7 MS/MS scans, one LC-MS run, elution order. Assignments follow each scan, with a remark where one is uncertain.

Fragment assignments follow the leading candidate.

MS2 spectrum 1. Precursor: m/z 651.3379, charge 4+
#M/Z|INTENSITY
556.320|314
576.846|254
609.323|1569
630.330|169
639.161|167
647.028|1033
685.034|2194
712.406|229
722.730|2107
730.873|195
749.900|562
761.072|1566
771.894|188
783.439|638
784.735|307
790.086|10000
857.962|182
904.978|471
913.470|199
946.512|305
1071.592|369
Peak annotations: no assignments
Peptide: no peptide assigned

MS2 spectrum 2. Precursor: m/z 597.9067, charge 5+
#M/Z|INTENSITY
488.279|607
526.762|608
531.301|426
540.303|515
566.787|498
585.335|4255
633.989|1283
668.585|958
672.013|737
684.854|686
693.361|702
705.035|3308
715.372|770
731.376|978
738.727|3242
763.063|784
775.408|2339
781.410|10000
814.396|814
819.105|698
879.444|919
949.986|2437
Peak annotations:
- 585.335: y5
- 781.410: b8
- 715.372: y6-NH3
Peptide: VVSGTHSLGELLGSSHIVDHNNFINPNK
Probability correct: 40%

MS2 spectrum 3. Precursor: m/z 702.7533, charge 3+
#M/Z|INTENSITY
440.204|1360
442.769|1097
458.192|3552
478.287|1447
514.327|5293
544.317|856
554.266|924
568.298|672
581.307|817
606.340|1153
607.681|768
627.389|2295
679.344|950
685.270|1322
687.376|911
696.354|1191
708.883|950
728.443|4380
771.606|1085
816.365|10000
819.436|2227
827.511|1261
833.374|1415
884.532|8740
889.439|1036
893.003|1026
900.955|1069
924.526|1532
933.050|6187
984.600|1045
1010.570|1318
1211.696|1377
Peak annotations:
- 627.389: y6
- 728.443: y7 +T
- 827.511: y8 +V
- 884.532: y9 +G
- 442.769: y9++
- 1211.696: y12 +DLV
- 933.050: y19++
- 1010.570: b10
Peptide: LQAGVNKLADLVGVTLGPKGR
Probability correct: 90%
Modifications: none
Precursor error: +2.8 ppm
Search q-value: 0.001

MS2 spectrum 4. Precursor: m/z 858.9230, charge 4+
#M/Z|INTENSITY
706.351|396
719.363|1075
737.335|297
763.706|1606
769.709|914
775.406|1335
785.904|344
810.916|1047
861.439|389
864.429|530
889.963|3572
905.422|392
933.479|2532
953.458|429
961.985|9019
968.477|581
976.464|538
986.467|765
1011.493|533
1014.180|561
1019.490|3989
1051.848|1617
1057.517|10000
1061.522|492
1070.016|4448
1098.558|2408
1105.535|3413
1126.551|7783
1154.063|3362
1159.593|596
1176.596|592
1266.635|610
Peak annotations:
- 775.406: y12++
- 810.916: y13++ +A
- 861.439: y14++ +T
- 889.963: y15++ +G
- 933.479: y16++ +S
- 961.985: y17++ +G
- 1019.490: y18++ +D
- 1070.016: y19++ +T
- 1105.535: y20++ +A
- 1154.063: y21++ +P
- 769.709: y21+++
- 1057.517: y29+++
- 968.477: b8
- 1126.551: b10 +SA
- 905.422: y6-NH3
- 976.464: y7-NH3
- 1176.596: y9-NH3
- 953.458: y17-NH3++
- 1098.558: a10
Peptide: YVLTGRYDSAPATDGSGTALGWTVAWK[+42.0106]NNYR
Probability correct: 90%
Modifications: acetylation on K27
Precursor error: +2.7 ppm
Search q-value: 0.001
Species: Streptomyces avidinii

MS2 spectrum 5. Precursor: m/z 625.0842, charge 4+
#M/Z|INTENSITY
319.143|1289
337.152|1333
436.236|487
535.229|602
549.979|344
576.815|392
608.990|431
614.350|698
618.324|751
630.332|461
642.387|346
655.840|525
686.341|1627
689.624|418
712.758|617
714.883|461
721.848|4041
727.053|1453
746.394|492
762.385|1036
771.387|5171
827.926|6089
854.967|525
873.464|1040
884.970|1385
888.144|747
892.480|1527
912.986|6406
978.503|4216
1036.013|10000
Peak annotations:
- 686.341: y11++
- 721.848: y12++ +A
- 771.387: y13++ +V
- 827.926: y14++ +L
- 912.986: y16++ +GL
- 608.990: y16+++
- 978.503: y17++ +M
- 1036.013: y18++ +D
- 762.385: y20+++ +TL
Peptide: VITLDMGLLVAGTKYRGEFEER
Probability correct: 90%
Modifications: none
Precursor error: +1.2 ppm
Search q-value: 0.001

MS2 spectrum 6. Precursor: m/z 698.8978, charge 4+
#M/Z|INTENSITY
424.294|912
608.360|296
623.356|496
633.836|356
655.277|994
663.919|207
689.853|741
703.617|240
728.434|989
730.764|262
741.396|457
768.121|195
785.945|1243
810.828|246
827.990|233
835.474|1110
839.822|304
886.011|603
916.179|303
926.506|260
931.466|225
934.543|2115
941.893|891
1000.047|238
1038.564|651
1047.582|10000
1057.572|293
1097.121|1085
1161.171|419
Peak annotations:
- 663.919: y11++
- 728.434: y12++ +E
- 785.945: y13++ +D
- 835.474: y14++ +V
- 886.011: y15++ +T
- 934.543: y16++ +P
- 623.356: y16+++
- 1047.582: y18++ +PE
- 1097.121: y19++ +V
- 1161.171: y20++ +K
- 839.822: y22+++ +PV
- 1038.564: y18-H2O++
- 424.294: internal PVKV
Peptide: FQPVKVPEPTVDETIQILKGLRER
Probability correct: 90%
Modifications: none
Precursor error: +0.9 ppm
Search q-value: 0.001
Species: Arabidopsis thaliana

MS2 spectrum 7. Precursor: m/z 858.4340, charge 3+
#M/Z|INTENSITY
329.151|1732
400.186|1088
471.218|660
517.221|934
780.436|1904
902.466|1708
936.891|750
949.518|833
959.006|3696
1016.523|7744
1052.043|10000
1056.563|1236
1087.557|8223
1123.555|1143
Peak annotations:
- 780.436: y13++
- 902.466: y15++ +ED
- 959.006: y16++ +L
- 1016.523: y17++ +D
- 1052.043: y18++ +A
- 1087.557: y19++ +A
- 329.151: b4
- 400.186: b5 +A
- 471.218: b6 +A
Peptide: [+42.0106]-ATGGAAADLEDVQTVDLMSELLRR
Probability correct: 90%
Modifications: acetylation on the N-terminus
Precursor error: -0.0 ppm
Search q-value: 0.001

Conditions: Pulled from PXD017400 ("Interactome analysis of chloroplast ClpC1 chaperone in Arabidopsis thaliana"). Species of origin: Arabidopsis thaliana. Sample details: material: rosette leaf, StrepTactin affinity eluate. The protease here was trypsin. The instrument used was Q Exactive.